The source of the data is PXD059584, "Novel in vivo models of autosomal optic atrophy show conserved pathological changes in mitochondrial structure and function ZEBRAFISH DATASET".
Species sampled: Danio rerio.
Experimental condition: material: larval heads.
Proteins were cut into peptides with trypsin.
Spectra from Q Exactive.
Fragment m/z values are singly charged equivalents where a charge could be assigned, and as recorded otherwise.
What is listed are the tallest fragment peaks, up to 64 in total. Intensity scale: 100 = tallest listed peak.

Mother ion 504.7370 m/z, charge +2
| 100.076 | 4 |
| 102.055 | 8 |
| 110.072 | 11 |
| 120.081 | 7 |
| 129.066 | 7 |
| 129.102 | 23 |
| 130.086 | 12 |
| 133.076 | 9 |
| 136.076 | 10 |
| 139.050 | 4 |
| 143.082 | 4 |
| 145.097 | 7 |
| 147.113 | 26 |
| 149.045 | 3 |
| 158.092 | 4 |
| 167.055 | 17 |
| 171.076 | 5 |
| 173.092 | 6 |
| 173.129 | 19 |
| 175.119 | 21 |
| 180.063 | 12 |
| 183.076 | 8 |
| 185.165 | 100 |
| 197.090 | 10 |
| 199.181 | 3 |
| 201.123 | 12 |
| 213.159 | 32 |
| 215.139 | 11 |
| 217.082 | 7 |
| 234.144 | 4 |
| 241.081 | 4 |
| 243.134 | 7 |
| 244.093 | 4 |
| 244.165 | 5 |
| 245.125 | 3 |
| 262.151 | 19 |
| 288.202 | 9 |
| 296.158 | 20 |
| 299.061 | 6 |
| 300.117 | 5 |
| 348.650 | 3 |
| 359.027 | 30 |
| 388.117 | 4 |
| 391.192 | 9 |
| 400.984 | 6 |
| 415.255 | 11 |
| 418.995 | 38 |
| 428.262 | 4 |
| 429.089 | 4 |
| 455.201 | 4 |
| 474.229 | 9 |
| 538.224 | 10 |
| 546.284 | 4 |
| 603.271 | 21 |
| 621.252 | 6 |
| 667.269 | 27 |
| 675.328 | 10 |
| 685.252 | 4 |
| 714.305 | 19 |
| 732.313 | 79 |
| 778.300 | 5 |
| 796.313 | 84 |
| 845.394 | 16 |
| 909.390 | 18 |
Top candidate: VLEEM(+15.99)ESR
How sure: almost certain, 99%
Elemental formula: C40H69N11O17S | Monoisotopic mass: 1007.4594 Da | Precursor error: +0.1 ppm | Bonds covered: 7 of 7 | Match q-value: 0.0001 | Source protein: Protein lin-7 homolog (lin7c, Q66IB0) | Protein positions: 177-184 | Species: Danio rerio | Order taken from the database: none
Matched peaks:
- Imm-E, 102.055
- y1-NH3, 158.092
- y1, 175.119
- a2, 185.165
- b2, 213.159
- y2-NH3, 245.125
- y2, 262.151
- y3, 391.192
- y7²⁺, 455.201
- y4-CH4SO, 474.229
- y4, 538.224
- y5-CH4SO, 603.271
- y5, 667.269
- y6-CH4SO, 732.313
- y6-H2O, 778.300
- y6, 796.313
- y7-CH4SO, 845.394
- y7, 909.390